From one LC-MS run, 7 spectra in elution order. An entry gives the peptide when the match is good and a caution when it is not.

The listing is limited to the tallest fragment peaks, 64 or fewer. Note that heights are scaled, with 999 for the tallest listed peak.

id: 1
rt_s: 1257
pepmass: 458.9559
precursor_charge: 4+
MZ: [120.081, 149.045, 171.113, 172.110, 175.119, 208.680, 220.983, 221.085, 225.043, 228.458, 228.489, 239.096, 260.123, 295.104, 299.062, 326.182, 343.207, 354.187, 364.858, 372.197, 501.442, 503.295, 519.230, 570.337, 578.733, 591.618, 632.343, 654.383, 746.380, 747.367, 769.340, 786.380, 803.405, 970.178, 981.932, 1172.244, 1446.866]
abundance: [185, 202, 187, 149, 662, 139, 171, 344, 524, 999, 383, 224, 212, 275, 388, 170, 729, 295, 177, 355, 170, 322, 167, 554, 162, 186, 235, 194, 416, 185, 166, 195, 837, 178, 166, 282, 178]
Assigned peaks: {"y1 +R": 175.119, "y3 +PA": 343.207, "y3++": 172.110, "y6 +GGI": 570.337, "b4": 372.197, "b5 +M(ox)": 519.230, "b5++": 260.123, "y3-NH3": 326.182, "b4-H2O": 354.187}
Match: RGGTM(ox)ETDDHM(ox)GGIPAR
Match confidence: good, 90%

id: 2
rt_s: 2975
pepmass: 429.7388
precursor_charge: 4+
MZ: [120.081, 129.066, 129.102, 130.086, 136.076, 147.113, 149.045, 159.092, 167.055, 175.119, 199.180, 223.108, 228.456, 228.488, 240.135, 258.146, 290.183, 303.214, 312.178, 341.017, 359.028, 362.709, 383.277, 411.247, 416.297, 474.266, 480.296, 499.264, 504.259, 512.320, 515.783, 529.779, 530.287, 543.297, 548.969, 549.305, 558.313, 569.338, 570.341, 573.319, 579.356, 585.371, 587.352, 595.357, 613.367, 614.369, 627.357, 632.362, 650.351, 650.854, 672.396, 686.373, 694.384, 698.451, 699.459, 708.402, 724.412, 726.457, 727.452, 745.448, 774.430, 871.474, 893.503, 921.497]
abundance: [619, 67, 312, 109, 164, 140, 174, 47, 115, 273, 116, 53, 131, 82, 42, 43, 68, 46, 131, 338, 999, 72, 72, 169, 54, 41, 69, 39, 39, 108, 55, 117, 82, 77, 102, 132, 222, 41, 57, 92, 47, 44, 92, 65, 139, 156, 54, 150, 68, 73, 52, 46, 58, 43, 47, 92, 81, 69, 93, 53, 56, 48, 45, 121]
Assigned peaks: {"y1 +K": 147.113, "y4 +QAQ": 474.266, "y5 +I": 587.352, "y6 +H": 724.412, "y6++": 362.709, "y7 +F": 871.474, "y14+++": 548.969, "b2 +AG": 129.066, "b6": 627.357, "y1-H2O": 129.102, "y1-NH3": 130.086, "y2-NH3": 258.146, "immonium F": 120.081, "y14+++ 13C": 549.305}
Match: AGTRLQAFFHIQAQK
Match confidence: firm, 99%
Probable second peptide in the scan: RLLETLFVHR [z=3] - y1 175.119, y2 312.178, b3 383.277, y3 411.247, b4 512.320, y4 558.313, b5 613.367

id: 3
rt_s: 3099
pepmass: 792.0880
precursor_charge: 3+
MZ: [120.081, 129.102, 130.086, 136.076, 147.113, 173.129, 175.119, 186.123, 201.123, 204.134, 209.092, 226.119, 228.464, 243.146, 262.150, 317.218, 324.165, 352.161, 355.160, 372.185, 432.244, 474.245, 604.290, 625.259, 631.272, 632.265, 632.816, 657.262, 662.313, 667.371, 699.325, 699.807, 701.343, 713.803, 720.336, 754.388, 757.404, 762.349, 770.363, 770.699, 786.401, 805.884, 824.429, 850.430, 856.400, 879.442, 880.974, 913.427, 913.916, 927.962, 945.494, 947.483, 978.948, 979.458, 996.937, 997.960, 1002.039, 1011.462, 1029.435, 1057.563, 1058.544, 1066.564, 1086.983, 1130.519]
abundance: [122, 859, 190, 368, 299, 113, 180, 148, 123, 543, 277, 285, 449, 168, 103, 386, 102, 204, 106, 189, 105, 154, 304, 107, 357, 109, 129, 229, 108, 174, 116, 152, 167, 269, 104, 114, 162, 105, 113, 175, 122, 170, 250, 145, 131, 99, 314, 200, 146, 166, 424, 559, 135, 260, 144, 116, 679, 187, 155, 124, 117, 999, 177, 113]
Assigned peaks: {"y1 +R": 175.119, "y11++": 667.371, "y14++ +AQD": 824.429, "y15++ +I": 880.974, "y16++ +E": 945.494, "y17++ +L": 1002.039, "y18++ +E": 1066.564, "b2 +NK": 243.146, "b3 +E": 372.185, "y18-H2O++": 1057.563, "b2-NH3": 226.119, "b3-NH3": 355.160, "immonium F": 120.081}
Match: NKELEIAQDRNIAIQSQFTR
Match confidence: good, 90%

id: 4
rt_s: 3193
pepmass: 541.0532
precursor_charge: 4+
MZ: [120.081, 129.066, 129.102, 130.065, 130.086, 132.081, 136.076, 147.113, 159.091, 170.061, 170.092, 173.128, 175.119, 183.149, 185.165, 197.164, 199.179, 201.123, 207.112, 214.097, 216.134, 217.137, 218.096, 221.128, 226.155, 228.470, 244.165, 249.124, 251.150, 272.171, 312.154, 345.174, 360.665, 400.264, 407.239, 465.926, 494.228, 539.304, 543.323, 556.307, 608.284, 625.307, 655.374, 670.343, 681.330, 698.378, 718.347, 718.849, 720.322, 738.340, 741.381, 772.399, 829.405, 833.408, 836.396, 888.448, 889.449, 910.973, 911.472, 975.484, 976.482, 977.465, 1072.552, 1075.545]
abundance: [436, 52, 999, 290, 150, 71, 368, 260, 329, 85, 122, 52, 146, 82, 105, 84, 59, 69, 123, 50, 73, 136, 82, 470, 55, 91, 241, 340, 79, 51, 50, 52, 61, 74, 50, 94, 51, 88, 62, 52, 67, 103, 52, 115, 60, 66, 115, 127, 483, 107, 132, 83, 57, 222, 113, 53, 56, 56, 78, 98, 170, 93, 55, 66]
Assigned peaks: {"y1 +K": 147.113, "y2 +P": 244.165, "y4 +WL": 543.323, "y4++": 272.171, "y8": 1072.552, "y15++": 910.973, "y1-H2O": 129.102, "y1-NH3": 130.086, "b5-H2O++": 226.155, "immonium Y": 136.076, "immonium W": 159.091, "y15++ 13C": 911.472}
Match: KIVGAEIQHITYQHWLPK
Match confidence: good, 90%

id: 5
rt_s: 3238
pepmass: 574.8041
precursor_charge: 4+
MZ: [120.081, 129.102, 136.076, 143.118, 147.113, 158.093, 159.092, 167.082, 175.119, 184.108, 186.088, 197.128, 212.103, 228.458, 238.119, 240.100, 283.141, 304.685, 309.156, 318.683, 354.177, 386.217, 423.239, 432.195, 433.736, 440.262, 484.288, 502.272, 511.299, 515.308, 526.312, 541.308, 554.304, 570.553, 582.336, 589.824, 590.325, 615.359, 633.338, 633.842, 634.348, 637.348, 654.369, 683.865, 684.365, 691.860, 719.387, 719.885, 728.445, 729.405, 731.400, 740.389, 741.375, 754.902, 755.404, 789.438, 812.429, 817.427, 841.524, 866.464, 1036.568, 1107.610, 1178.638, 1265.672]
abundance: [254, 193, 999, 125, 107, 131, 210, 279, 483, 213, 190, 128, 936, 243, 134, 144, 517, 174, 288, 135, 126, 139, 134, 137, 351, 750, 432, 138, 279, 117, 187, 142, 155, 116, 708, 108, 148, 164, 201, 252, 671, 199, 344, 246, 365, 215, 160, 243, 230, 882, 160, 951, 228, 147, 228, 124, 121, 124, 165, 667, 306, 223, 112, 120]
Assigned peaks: {"y1 +R": 175.119, "y4 +PSR": 515.308, "y8++": 484.288, "y9++ +N": 541.308, "y10++ +W": 634.348, "y10+++": 423.239, "y11++ +D": 691.860, "y12++ +P": 740.389, "b4": 526.312, "b5 +Q": 654.369, "b6 +Y": 817.427, "y1-NH3": 158.093, "b5-NH3": 637.348, "b5-H2O++": 318.683, "a6": 789.438, "prec-NH3++++": 570.553, "immonium Y": 136.076, "immonium W": 159.092}
Match: QLRQQYPDWNPEILPSRR
Match confidence: firm, 99%

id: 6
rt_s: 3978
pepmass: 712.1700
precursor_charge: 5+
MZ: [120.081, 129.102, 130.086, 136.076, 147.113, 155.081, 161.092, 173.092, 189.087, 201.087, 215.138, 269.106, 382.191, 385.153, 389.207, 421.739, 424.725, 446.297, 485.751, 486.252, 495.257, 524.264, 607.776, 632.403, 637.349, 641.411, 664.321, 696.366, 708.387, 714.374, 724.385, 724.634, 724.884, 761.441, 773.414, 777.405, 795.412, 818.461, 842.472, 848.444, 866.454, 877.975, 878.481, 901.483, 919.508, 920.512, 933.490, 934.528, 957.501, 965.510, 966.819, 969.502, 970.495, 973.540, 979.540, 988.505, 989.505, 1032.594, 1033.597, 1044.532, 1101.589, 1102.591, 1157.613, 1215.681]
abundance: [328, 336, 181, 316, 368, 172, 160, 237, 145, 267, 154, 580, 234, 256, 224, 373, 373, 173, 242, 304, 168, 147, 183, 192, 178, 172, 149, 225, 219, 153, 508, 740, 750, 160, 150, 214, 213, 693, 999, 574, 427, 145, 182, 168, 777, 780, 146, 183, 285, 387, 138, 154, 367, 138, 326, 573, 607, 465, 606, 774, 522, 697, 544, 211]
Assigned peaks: {"y1 +K": 147.113, "y18++": 973.540, "y27+++": 965.510, "b2 +EA": 201.087, "y1-H2O": 129.102, "y1-NH3": 130.086, "b4-H2O": 385.153, "a2": 173.092, "immonium F": 120.081}
Match: EAVCFIPGEGHTLQEHQIVLVEGGRTQDLPGVK
Match confidence: tentative, 60%
Probable second peptide in the scan: STTLRVDQSILTGESVSVIK [z=3] - b2 189.087, y4 446.297, y7 761.441, b7 773.414, y8 818.461, y9 919.508, b9 988.505, y10 1032.594, b10 1101.589

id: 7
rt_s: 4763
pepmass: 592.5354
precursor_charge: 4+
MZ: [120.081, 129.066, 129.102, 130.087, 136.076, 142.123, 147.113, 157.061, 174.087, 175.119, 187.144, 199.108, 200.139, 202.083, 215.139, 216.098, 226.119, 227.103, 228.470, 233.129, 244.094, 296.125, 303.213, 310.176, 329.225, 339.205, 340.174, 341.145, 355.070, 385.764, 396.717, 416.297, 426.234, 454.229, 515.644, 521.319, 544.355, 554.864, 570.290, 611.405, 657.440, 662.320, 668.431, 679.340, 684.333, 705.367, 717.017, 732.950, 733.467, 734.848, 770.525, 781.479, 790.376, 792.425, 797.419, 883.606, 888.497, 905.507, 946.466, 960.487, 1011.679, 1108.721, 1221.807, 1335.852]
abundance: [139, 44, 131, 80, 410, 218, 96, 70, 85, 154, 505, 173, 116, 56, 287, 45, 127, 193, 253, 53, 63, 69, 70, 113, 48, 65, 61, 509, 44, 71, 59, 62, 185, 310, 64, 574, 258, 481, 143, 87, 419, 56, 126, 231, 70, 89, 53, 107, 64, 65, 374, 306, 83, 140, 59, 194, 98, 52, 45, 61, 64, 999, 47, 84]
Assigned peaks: {"y1 +K": 147.113, "y2 +Y": 310.176, "y4 +PY": 570.290, "y5 +N": 684.333, "y6 +L": 797.419, "y7 +Y": 960.487, "b2 +NS": 202.083, "y1-H2O": 129.102, "y1-NH3": 130.087, "a2": 174.087, "immonium F": 120.081, "immonium Y": 136.076}
Match: NSQFDFLRFDHYLNPYYK
Match confidence: good, 90%
Probable second peptide in the scan: ITPENLPQILLQLKR [z=3] - y1 175.119, b2 215.139, y2 303.213, y3 416.297, y4 544.355, y5 657.440, y6 770.525, y7 883.606, y9 1108.721, y10 1221.807, y11 1335.852

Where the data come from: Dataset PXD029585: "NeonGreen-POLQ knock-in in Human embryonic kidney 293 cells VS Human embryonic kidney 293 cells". The sample derives from Homo sapiens. Recorded for this sample: strain: HEK-293T; material: nuclear extract; extract: mNeonGreen-Trap immunoprecipitation. Cleavage enzyme: trypsin. The mass spectrometer used was Orbitrap Exploris 480, with HCD as the fragmentation method.